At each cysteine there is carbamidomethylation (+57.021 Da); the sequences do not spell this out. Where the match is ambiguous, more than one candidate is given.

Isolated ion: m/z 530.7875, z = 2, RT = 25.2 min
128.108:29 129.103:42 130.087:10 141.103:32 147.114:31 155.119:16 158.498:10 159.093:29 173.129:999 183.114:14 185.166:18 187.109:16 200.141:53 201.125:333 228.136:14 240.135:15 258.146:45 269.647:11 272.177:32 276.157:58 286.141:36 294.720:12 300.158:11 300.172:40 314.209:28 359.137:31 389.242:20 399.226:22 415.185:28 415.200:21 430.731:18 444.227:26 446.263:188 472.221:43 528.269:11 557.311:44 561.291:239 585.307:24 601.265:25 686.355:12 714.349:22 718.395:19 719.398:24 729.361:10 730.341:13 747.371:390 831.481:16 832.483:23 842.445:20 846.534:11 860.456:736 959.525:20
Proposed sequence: TVLWDGLEK (near certain, 99%)
Formula: C49H77N11O15
Theoretical neutral mass: 1059.5601 Da
Precursor mass error: +0.4 ppm
Intensity explained: 87%
Protein match: Putative PQQ biosynthesis protein C (pqqC, Q1PYI1)
Species: Kuenenia stuttgartiensis
Measured neutral mass: 1059.560 Da
Stretches of unproven order: none
Annotation:
a(2)+: 173.129
y(7)+: 860.456
y(6)+: 747.371
b(2)+: 201.125
y(5)+: 561.291
y(4)+: 446.263
y(2)+: 276.157
y(2)-H2O+: 258.146
internal LWDG: 472.221
y(1)-H2O+: 129.103
internal LW: 300.172
internal DGL: 286.141
internal LW-CO: 272.177
internal WDG: 359.137
y(1)+: 147.114
W immonium: 159.093
b(3)+: 314.209
internal DGLE: 415.185
internal LWD: 415.200
y(7)-H2O+: 842.445
y(8)+: 959.525
y(3)+: 389.242
y(7)++: 430.731
b(2)-H2O+: 183.114
y(6)-NH3+: 730.341
internal GLE: 300.158
y(1)-NH3+: 130.087
y(6)-H2O+: 729.361

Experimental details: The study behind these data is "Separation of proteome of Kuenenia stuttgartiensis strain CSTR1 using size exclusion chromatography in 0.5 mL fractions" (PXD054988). Organism: Candidatus Kuenenia stuttgartensis. Cell extract of the anammox bacterium Kuenenia stuttgartiensis strain CSTR1 was separated by size exclusion chromatography into 0.5 mL fractions. Each fraction and the crude extract were analysed by shotgun proteomics to map protein elution profiles. The protease here was trypsin. MS instrument: Orbitrap Fusion | fragmentation: HCD.